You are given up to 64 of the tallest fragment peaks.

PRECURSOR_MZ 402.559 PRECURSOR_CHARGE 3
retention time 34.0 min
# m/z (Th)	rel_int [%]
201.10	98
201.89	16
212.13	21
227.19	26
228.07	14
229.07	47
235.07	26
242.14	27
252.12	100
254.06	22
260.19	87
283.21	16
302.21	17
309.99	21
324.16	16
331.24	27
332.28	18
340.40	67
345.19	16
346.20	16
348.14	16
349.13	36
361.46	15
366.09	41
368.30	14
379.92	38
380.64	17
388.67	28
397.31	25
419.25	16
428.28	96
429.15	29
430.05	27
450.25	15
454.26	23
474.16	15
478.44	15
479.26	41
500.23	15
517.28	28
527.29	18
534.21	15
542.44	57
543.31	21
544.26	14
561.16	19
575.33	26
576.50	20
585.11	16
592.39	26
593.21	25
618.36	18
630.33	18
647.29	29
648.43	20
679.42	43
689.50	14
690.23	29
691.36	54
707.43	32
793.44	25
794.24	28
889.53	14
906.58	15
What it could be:
1) ADLINHNPAIK | 99%
Modifications: none
Chemical formula: C53H88N16O16
Calculated mass: 1204.6564 Da
Matched intensity: 29%
Precursor neutral mass: 1204.655 Da
Peptide ends: one end was not made by the enzyme
Peak identities: y(2) (260.19), y(3) (331.24), y(6)²⁺ (340.40), y(7)²⁺ (397.31), y(4) (428.28), y(4) isotope (429.15), y(8)²⁺ (454.26), b(5) (527.29), y(5) (542.44), y(5) isotope (543.31), y(6) (679.42), y(7) (793.44), y(8) (906.58)

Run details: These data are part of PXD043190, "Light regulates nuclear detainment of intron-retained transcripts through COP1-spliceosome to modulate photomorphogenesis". The sample was taken from Arabidopsis thaliana. The sample: genotype: DCS6 overexpression (YFP tag); treatment: immunoprecipitation bait DCS6 (YFP tag). Proteolysis: trypsin. MS2 spectra: HCD, acquired on Orbitrap Fusion. Fragment masses are of low resolution, good to about 0.5 m/z.